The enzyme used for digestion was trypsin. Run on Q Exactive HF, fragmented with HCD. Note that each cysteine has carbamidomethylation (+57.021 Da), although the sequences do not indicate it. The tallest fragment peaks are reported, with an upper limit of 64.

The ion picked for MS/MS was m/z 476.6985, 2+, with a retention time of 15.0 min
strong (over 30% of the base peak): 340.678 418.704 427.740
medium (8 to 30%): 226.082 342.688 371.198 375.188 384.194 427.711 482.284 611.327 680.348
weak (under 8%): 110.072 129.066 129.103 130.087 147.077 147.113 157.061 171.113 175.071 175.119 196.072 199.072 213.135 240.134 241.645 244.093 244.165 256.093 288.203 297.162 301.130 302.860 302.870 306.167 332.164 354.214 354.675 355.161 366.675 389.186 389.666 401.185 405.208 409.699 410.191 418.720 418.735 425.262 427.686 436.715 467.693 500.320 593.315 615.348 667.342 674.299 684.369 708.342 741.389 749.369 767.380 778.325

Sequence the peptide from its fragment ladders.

The precursor's neutral mass is 951.382 Da, given m/z 476.6985 and charge 2+.

In the y series, reading runs from the C-terminus and begins at water plus a proton (19.018):
y1 175.119: +156.101 = R
y2 288.203: +113.084 = L/I
y3 425.262: +137.059 = H
y4 482.284: +57.022 = G
y5 611.327: +129.043 = E
y6 778.325: +166.998 = S(+79.97)
Final y -> MH+: 174.06 = maybe S + S

From these steps alone: [174.06]S[Phospho]EGHLR. L stands for leucine or isoleucine, which have the same mass.

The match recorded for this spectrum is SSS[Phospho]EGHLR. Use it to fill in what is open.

174.06: SS, 174.064 by calculation
Peptide mass: 951.381 Da (calculated).

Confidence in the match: 99%
Annotation:
175.119  y1
288.203  y2
425.262  y3
482.284  y4
241.645  y4(2+)
611.327  y5
306.167  y5(2+)
778.325  y6
389.666  y6(2+)
175.071  b2
593.315  y5-18
297.162  y5-18(2+)
680.348  y6-98
340.678  y6-98(2+)
767.380  y7-98
384.194  y7-98(2+)
157.061  b2-18
244.093  b3-98
147.077  a2
427.711  parent-98(2+)
467.693  parent-18(2+)
110.072  imm(H)